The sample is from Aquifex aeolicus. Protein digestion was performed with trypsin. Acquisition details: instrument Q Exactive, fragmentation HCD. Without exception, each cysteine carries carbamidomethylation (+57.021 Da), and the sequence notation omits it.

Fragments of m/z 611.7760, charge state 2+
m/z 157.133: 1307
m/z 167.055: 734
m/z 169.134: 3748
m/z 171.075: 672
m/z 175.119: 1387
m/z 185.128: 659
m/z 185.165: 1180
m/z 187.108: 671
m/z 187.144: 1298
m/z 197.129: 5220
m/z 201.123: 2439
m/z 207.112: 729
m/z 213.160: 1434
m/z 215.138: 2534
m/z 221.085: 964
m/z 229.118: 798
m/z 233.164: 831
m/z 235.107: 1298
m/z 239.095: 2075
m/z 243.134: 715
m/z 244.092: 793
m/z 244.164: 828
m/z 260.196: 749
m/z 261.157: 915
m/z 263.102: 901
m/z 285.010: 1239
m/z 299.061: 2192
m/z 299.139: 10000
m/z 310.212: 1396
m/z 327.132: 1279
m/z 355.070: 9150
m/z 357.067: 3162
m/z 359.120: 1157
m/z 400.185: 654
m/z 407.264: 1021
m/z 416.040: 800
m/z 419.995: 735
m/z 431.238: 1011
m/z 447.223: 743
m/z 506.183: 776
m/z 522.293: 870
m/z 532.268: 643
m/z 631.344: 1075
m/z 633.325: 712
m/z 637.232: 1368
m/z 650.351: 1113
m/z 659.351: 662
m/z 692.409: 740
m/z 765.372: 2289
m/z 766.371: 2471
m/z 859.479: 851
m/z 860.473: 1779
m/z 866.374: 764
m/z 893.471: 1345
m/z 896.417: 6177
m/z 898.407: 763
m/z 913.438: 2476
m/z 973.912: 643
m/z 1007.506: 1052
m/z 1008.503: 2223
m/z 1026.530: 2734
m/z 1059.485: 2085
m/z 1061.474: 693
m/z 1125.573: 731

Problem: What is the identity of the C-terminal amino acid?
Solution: Lysine (K)

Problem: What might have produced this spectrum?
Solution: YYMDQDFIK
Posterior probability: 99%
Competing matches: none found

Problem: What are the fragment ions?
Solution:
a2+: 299.139
y7+: 896.417
y6+: 765.372
y8+: 1059.485
b2+: 327.132
int. DQD: 359.120
y5+: 650.351
y3+: 407.264
y4+: 522.293
y2+: 260.196
y5-NH3+: 633.325

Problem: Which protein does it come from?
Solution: Uncharacterized protein (aq_1773, O67649), residues 97 to 105.

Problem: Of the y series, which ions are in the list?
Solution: y2, y3, y4, y5, y6, y7 and y8.

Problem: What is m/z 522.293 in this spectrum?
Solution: That peak, m/z 522.293, is y4+: the last 4 residues (DFIK), charge 1+.